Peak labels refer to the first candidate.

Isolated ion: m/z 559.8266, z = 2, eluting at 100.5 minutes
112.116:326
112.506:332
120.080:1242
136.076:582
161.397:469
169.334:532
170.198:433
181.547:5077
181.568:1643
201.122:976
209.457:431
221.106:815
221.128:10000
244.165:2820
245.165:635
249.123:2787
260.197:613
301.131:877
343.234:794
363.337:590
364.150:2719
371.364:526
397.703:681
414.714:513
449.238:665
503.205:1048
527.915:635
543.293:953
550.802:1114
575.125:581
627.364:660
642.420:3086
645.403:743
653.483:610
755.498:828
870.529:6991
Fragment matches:
| m/z | ion |
|---|---|
| 244.165 | y2 |
| 343.234 | y3 |
| 642.420 | y6 |
| 755.498 | y7 |
| 870.529 | y8 |
| 249.123 | b2 |
| 364.150 | b3 |
| 221.128 | a2 |
| 201.122 | internal-IS |
| 120.080 | immonium F |
Interpretation: TFDISLVVPK (high, 99%)
Calculated monoisotopic mass: 1117.6383 Da; Matched intensity: 59%; Cleavages seen: 5 of 9; Precursor neutral mass: 1117.639 Da; Specificity: one end was not made by the enzyme; Stretches of unproven order: T1-F2, S5-V7, P9-K10

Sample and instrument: Sample: Mus musculus. Experimental condition: strain: immortalized bone-marrow-derived macrophages (iBMDM); material: cells; genotype: wild type; treatment: Pam3CSK4 priming then transfected Kdo2-lipid A (double stimulation); time: 6 h priming then 24 h transfection. The proteins were cleaved with trypsin. The measurements used LTQ Orbitrap Elite as the mass spectrometer and HCD for fragmentation.